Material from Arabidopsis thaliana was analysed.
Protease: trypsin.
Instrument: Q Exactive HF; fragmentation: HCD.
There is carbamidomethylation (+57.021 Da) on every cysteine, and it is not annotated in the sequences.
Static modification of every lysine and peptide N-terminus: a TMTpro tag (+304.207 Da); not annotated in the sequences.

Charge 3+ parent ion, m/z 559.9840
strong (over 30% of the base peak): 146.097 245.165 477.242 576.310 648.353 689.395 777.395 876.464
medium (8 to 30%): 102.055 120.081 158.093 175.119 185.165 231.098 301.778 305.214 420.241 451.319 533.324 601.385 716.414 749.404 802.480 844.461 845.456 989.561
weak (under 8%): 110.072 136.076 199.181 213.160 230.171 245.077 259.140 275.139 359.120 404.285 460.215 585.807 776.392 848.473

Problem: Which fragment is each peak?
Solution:
175.119  y1
477.242  y5
576.310  y6
689.395  y7
802.480  y8
420.241  b1
533.324  b2
648.353  b3
777.395  b4
876.464  b5
158.093  y1-NH3
259.140  y2-NH3
460.215  y5-NH3
749.404  a4
848.473  a5
185.165  int VI-CO
213.160  int VI
245.077  int DE
102.055  immonium E
305.214  cleaved tag

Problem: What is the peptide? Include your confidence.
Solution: DIDEVILVGGSTR - 99%